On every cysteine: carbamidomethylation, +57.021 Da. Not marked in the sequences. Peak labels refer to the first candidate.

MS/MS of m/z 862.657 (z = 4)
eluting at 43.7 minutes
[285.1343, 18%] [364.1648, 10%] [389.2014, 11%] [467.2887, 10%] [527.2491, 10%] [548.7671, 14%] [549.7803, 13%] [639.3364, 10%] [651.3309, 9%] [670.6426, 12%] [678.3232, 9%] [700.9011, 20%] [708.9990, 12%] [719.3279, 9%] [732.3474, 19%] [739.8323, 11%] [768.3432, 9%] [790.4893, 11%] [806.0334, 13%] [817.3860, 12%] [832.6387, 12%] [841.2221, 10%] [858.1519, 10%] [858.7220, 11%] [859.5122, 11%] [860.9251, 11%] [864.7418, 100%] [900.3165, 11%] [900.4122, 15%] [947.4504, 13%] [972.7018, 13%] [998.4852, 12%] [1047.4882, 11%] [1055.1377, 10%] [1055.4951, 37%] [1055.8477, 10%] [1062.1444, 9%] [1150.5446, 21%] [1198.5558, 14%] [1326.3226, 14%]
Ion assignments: y16(2+) = 860.9251; y23(2+) = 1198.5558; b2 +HF = 285.1343; b19(3+) = 670.6426; precursor-H2O(4+) = 858.1519
Proposed sequence: HFPEAGIHYVDSTTGDGKPLAEDYSGNISLEK
Probability: 60%
Runners-up: -
Neutral mass: 3446.599 Da

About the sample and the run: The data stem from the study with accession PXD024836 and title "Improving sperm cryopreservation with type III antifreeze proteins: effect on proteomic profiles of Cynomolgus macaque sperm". Proteolysis: trypsin. Measured on timsTOF Pro.